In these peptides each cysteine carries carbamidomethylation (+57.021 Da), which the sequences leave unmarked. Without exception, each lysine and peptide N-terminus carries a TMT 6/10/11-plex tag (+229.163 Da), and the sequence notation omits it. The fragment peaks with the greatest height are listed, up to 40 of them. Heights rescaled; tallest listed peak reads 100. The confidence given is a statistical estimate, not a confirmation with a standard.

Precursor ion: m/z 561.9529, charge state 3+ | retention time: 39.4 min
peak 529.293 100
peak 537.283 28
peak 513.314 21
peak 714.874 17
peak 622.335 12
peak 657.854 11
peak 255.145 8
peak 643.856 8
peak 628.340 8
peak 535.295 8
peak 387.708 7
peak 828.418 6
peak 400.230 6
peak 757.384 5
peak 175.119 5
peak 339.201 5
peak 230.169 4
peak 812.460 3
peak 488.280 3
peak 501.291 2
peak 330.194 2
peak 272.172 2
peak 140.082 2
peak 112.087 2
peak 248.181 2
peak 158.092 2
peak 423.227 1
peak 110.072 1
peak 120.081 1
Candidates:
#1 FGS[+79.9663]RDALDLGAPR	99%
Formula: C67[13C]4H116N20[15N]O24P | Precursor error: +1.5 ppm | Share of listed intensity explained: 81% | From protein: Cadherin EGF LAG seven-pass G-type receptor 3 (CELSR3, Q9NYQ7) | Location: 3138-3150 | Taxon: Homo sapiens | Order taken from the database: F1-D5, A6-L7, G10-A11
What each peak is:
| m/z | ion |
|---|---|
| 529.293 | p-H3PO4+++ |
| 537.283 | b8-H3PO4++ |
| 513.314 | y5 |
| 622.335 | b10-H3PO4++ |
| 657.854 | b11-H3PO4++ |
| 255.145 | y2-NH3 |
| 628.340 | y6 |
| 387.708 | b5-H3PO4++ |
| 400.230 | y4 |
| 175.119 | y1 |
| 339.201 | LGAP internal |
| 230.169 | whole tag |
| 812.460 | y8 |
| 330.194 | b4-H3PO4++ |
| 272.172 | y2 |
| 112.087 | immonium R-NH3 |
| 158.092 | y1-NH3 |
| 423.227 | b6-H3PO4++ |
| 120.081 | immonium F |

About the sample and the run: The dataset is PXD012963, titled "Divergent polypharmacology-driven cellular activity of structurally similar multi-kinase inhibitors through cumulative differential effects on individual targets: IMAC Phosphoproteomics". Species sampled: Homo sapiens. The sample: strain: NCI-H1155; material: cells; health: lung cancer cell line; dose: 1 µM; time: 3 h; extract: IMAC phosphopeptide enrichment; tmt channels: DMSO vehicle, foretinib, cabozantinib (duplicates each). Proteins were subjected to digestion with trypsin. The instrument in this experiment was Q Exactive.